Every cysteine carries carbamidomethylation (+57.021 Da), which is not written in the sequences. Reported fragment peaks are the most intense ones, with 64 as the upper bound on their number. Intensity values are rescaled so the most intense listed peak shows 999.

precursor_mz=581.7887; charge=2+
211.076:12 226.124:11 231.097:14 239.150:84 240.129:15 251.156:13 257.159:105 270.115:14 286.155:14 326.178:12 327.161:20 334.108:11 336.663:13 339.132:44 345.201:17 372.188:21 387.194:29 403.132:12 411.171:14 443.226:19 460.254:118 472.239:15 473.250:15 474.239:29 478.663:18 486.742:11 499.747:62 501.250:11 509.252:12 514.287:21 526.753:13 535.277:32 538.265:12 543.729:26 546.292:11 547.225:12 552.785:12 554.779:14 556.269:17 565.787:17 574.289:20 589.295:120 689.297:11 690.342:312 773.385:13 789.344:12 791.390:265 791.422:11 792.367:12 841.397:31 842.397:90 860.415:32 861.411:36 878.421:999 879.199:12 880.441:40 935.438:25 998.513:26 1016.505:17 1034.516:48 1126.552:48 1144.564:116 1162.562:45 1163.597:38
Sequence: GAGVSTTEGEVR
Estimated probability: 99%
Share of listed intensity explained: 65%; Bond coverage: 6 of 11; Taxon: Caulobacter vibrioides; Precursor neutral mass: 1161.563 Da
Peak assignments:
231.097: TE internal
257.159: y2-NH3+
372.188: b5+
387.194: y7-H2O++
443.226: y4-NH3+
460.254: y4+
509.252: y10-NH3++
546.292: a7+
556.269: b7-H2O+
574.289: b7+
589.295: y5+
690.342: y6+
773.385: y7-H2O+
791.390: y7+
860.415: y8-H2O+
878.421: y8+
1016.505: y10-H2O+
1034.516: y10+

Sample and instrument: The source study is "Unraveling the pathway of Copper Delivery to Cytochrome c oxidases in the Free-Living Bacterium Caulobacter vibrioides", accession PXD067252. Source species: Caulobacter vibrioides NA1000. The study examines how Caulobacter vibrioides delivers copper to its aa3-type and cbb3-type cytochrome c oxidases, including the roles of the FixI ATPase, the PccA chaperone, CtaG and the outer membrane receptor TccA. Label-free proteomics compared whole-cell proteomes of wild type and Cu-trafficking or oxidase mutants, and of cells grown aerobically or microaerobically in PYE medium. Sample details: strain: NA1000; material: whole cells. Proteins were cut into peptides with trypsin. Spectrometer: timsTOF Pro.